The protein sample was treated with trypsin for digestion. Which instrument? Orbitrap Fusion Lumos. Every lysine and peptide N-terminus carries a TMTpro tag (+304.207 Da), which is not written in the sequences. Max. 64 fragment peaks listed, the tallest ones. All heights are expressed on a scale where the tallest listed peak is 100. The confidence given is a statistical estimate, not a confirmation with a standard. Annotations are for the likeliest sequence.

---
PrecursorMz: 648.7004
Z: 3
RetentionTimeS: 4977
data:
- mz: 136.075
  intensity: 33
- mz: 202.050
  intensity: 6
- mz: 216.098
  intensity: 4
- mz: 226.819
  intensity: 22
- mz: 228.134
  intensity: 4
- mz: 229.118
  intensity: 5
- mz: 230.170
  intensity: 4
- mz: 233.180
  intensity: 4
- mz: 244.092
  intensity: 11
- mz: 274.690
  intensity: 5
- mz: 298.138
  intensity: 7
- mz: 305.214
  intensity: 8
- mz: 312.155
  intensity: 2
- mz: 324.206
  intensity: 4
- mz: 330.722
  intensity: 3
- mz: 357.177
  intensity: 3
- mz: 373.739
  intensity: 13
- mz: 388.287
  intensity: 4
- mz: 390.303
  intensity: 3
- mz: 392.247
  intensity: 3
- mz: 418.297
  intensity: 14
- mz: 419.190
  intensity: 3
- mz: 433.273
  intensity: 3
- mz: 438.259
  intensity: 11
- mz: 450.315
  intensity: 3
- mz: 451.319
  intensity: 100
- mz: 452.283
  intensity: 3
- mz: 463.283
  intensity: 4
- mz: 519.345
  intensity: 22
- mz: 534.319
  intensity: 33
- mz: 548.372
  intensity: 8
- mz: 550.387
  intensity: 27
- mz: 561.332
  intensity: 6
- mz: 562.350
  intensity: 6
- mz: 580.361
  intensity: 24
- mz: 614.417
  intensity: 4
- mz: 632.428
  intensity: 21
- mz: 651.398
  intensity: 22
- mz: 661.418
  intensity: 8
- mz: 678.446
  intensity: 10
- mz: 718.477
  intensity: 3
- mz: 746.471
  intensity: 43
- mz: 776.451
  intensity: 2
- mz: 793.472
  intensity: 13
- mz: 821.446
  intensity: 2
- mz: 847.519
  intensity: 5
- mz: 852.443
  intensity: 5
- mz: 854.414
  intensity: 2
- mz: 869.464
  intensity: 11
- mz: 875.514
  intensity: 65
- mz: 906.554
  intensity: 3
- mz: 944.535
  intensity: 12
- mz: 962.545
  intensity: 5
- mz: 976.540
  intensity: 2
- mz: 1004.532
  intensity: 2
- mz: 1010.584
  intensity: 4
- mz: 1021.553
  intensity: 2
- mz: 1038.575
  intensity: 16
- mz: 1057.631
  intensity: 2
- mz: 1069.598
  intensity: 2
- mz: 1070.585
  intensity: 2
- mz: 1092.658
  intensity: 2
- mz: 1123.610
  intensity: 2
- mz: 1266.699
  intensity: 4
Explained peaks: 451.319 = y1 +K, 580.361 = y2 +E, 651.398 = y3 +A, 869.464 = y4 +W[Dioxidation], 392.247 = b1 +S, 463.283 = b2 +A, 534.319 = b3 +A, 746.471 = b5 +LV, 875.514 = b6 +E, 962.545 = b7 +S, 562.350 = y2-H2O, 852.443 = y4-NH3, 944.535 = b7-H2O, 718.477 = a5, 847.519 = a6, 229.118 = internal-VE, 419.190 = internal-SLW[Dioxidation], 305.214 = whole tag
Sequences that fit: {"SAALVESLW[Dioxidation]AEK": 0.90}
Molecular formula: C75[13C]14H144N16[15N]4O27; Share of listed intensity explained: 52%; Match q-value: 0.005; Species: Bdellovibrio bacteriovorus